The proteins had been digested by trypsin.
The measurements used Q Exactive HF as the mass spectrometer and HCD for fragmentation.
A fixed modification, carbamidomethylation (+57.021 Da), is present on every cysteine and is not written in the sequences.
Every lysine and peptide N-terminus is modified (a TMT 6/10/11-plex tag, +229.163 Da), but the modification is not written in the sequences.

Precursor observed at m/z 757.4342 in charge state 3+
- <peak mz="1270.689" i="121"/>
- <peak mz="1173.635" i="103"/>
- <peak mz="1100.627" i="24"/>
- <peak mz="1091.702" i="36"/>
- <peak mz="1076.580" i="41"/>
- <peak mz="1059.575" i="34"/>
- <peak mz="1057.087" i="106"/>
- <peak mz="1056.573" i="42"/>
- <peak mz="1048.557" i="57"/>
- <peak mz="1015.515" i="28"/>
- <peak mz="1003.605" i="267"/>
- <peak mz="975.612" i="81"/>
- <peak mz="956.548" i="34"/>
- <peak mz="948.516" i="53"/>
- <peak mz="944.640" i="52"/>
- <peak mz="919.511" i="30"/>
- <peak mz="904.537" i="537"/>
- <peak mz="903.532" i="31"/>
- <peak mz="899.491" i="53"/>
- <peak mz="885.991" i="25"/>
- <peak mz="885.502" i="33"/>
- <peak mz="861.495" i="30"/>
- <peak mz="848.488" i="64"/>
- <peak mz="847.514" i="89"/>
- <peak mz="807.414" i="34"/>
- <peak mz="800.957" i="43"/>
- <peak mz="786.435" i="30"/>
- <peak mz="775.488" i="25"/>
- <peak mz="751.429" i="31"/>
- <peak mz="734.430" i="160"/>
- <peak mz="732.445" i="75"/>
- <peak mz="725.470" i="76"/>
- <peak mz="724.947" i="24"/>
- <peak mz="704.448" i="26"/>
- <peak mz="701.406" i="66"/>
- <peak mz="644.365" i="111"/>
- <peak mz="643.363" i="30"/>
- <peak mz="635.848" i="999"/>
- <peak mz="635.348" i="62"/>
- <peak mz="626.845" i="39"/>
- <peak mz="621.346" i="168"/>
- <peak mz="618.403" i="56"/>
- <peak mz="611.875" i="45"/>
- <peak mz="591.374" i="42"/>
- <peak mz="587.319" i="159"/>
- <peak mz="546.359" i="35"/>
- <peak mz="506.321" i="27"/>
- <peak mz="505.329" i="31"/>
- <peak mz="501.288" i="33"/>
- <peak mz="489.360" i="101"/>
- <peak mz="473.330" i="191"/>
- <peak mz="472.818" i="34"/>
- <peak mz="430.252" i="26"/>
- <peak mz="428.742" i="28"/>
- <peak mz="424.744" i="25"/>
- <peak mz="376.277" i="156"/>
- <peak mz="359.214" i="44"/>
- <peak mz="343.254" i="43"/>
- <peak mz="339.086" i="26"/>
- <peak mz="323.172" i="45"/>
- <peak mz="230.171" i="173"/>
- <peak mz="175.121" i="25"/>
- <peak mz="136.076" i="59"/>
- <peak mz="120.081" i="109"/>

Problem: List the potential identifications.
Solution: EAASLFAEMFGGKPK [high, 99%]

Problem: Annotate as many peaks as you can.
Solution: 473.330 -> y2, 230.171 -> tag ion, 376.277 -> y1, 120.081 -> imm(F), 701.406 -> b5, 1048.557 -> b8, 899.491 -> b13^2, 944.640 -> y5, 611.875 -> y7^2, 359.214 -> b1, 1091.702 -> y6, 546.359 -> y6^2, 956.548 -> y14^2, 472.818 -> y5^2, 501.288 -> b3, 885.502 -> y12^2, 751.429 -> precursor-H2O^3, 919.511 -> b7, 430.252 -> b2

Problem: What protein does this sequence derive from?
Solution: G-protein coupled receptor-associated sorting protein 1 (Gprasp1, Q920R4), residues 1032 to 1046.

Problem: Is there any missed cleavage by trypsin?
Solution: No.

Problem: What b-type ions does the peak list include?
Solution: b1, b2, b3, b5, b7, b8 and b13.

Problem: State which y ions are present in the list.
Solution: y1, y2, y5, y6, y7, y12 and y14.